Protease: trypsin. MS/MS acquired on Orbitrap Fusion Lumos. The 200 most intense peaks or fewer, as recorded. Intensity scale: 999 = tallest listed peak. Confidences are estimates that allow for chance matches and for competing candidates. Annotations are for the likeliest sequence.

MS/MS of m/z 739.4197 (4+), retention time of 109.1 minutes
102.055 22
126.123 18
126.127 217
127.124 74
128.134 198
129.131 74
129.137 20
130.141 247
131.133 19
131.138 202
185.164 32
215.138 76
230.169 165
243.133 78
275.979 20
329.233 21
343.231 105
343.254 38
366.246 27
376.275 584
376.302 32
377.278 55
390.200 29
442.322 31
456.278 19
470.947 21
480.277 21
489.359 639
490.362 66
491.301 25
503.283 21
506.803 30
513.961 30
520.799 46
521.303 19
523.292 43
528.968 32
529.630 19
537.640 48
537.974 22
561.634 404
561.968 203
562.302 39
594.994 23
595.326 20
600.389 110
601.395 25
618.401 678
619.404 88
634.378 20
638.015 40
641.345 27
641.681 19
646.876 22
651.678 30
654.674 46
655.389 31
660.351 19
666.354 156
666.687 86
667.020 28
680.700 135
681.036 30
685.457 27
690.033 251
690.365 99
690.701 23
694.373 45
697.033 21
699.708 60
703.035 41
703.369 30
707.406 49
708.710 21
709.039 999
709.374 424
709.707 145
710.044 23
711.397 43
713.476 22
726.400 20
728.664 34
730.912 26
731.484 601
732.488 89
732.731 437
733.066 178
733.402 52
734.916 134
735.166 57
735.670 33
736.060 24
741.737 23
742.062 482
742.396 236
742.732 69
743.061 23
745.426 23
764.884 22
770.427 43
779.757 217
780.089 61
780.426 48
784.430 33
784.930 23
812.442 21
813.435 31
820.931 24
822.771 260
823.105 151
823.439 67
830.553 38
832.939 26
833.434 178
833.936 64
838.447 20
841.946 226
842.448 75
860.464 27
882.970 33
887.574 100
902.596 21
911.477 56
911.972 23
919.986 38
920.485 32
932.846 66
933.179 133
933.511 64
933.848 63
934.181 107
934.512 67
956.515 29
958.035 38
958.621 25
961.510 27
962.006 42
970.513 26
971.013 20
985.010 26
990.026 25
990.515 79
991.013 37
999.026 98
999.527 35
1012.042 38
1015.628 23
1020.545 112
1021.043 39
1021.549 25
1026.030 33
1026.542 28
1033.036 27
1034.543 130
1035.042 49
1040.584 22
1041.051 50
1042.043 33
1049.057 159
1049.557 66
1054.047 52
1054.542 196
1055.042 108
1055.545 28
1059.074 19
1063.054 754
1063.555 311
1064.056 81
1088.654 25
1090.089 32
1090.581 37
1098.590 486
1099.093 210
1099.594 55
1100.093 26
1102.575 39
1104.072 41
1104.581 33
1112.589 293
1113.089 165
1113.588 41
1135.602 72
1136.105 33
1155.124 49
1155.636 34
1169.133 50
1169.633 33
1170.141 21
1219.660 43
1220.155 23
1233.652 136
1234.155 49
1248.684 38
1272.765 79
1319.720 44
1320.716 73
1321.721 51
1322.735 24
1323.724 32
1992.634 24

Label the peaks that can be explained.
- b18(3+), 709.039
- b18(2+), 1063.054
- y3, 618.401
- y2, 489.359
- y4, 731.484
- y1, 376.275
- b19(3+), 742.062
- b18(3+) iso1, 709.374
- b12(3+), 561.634
- b18(2+) iso1, 1063.555
- b19(2+), 1112.589
- b21(3+), 822.771
- b17(3+), 690.033
- reporter ion, 130.141
- b19(3+) iso1, 742.396
- b12(2+), 841.946
- reporter ion, 126.127
- b20(3+), 779.757
- b12(3+) iso1, 561.968
- reporter ion, 131.138
- reporter ion, 128.134
- b18-17(2+), 1054.542
- b12-17(2+), 833.434
- b19(2+) iso1, 1113.089
- whole tag, 230.169
- b16(3+), 666.354
- b21(3+) iso1, 823.105
- b18(3+) iso2, 709.707
- b21(2+), 1233.652
- precursor-18(4+), 734.916
- b17(2+), 1034.543
- y3-18, 600.389
- b18-17(2+) iso1, 1055.042
- b4(2+), 343.231
- y6, 887.574
- b17(3+) iso1, 690.365
- b16(2+), 999.026
- y4 iso1, 732.488
- y3 iso1, 619.404
- b16(3+) iso1, 666.687
- b18(2+) iso2, 1064.056
- y11, 1272.765
- b16-17(2+), 990.515
- int(EL), 243.133
- int(EL-28), 215.138
- b12(2+) iso1, 842.448
- reporter ion, 127.124
- reporter ion, 129.131
- y19(2+), 1135.602
- b19(3+) iso2, 742.732
- b21(3+) iso2, 823.439
- y2 iso1, 490.362
- b12-17(2+) iso1, 833.936
- b20(3+) iso1, 780.089
- precursor-17(4+), 735.166
- b14-17(2+), 911.477
- y1 iso1, 377.278
- b18-18(2+), 1054.047
- b20(2+), 1169.133
- b17(2+) iso1, 1035.042
- b21(2+) iso1, 1234.155
- b20(3+) iso2, 780.426
- b7(2+), 520.799
- b10-17(2+), 711.397
- b11(3+), 523.292
- b15-17(2+), 962.006
- b19-17(2+), 1104.072
- b19(2+) iso2, 1113.588
- b12(3+) iso2, 562.302
- y5, 830.553
- y16(2+), 958.035
- b14(2+), 919.986
- b1, 343.254
- b16-17(2+) iso1, 991.013
- b16(2+) iso1, 999.527
- b13-17(2+), 882.970
- b19-17(2+) iso1, 1104.581
- y19(2+) iso1, 1136.105
- b11(2+), 784.430
- b17-17(2+), 1026.030
- b20(2+) iso1, 1169.633
- b14(2+) iso1, 920.485
- b9(2+), 655.389
- b2, 442.322
- b18-17(2+) iso2, 1055.545
- b16(3+) iso2, 667.020
- b15-18(2+), 961.510
- y4(2+), 366.246
- b4, 685.457
- b22(3+), 860.464
- b15(2+), 970.513
- b12-18(2+), 832.939
- b16-18(2+), 990.026
- y3-18 iso1, 601.395
- b11(2+) iso1, 784.930
- b17(3+) iso2, 690.701
- b19(3+) iso3, 743.061
- b14-17(2+) iso1, 911.972
- y8, 1015.628
- b18(3+) iso3, 710.044
- imm. E, 102.055
- b9-17(2+), 646.876
- y4-18, 713.476
- b7, 1040.584
- b10(3+), 480.277
- b20(2+) iso2, 1170.141
- reporter ion, 129.137
- b15(2+) iso1, 971.013
- y21(3+), 838.447
- reporter ion, 131.133
- b7(2+) iso1, 521.303
- b6(2+), 456.278
- reporter ion, 126.123

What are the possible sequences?
[TMT6plex]-IVSRPEELREEDVGTGAGVLEIK[TMT6plex] (confidence 99%)

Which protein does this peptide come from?
T-complex protein 1 subunit gamma (CCT3, A0ABI7XF76), residues 331 to 353.

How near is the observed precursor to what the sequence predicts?
The theoretical value, m/z 739.4195, yields a relative error of +0.2 ppm.

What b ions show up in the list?
b1, b2, b4, b6, b7, b9, b10, b11, b12, b14, b15, b16, b17, b18, b19, b20, b21 and b22.

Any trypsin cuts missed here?
1: after R9.